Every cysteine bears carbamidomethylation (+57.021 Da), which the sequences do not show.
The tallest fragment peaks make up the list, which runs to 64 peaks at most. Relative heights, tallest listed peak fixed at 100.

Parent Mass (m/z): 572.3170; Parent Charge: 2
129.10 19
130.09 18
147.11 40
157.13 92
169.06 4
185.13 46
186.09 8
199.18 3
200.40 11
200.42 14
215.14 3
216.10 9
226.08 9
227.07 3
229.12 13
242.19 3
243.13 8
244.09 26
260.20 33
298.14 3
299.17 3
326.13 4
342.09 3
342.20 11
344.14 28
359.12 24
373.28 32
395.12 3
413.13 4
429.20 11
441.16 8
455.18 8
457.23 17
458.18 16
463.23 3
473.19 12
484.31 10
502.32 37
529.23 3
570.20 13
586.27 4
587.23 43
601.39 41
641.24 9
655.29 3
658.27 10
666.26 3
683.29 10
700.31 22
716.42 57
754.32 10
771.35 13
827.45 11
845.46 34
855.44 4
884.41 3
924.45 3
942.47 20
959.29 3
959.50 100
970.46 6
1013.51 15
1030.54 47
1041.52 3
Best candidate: LANEDVEIIK
Assignment confidence: 99%
Formula: C50H86N12O18
Matched intensity: 80%
Source protein: Protein disulfide-isomerase (LOC409911, A0A7M7TFL1)
Location: 409-418
Organism: Apis mellifera
Precursor neutral mass: 1142.619 Da
Annotation:
- 129.10: y1-H2O
- 130.09: y1-NH3
- 147.11: y1
- 157.13: a2
- 185.13: b2
- 186.09: internal-AN
- 215.14: internal-EI-CO
- 216.10: internal-NE-CO
- 226.08: internal-NE-H2O
- 229.12: internal-VE
- 242.19: y2-H2O
- 243.13: internal-EI
- 244.09: internal-NE
- 260.20: y2
- 299.17: b3
- 326.13: internal-EDV-H2O
- 342.20: internal-VEI
- 344.14: internal-EDV
- 359.12: internal-NED
- 373.28: y3
- 457.23: internal-DVEI
- 458.18: internal-NEDV
- 473.19: internal-EDVE
- 484.31: y4-H2O
- 502.32: y4
- 601.39: y5
- 716.42: y6
- 754.32: b7-NH3
- 771.35: b7
- 827.45: y7-H2O
- 845.46: y7
- 942.47: y8-NH3
- 959.50: y8
- 1013.51: y9-NH3
- 1030.54: y9

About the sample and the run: The sample was sourced from Apis mellifera. Protein digestion was performed with trypsin. Instrument: Q Exactive.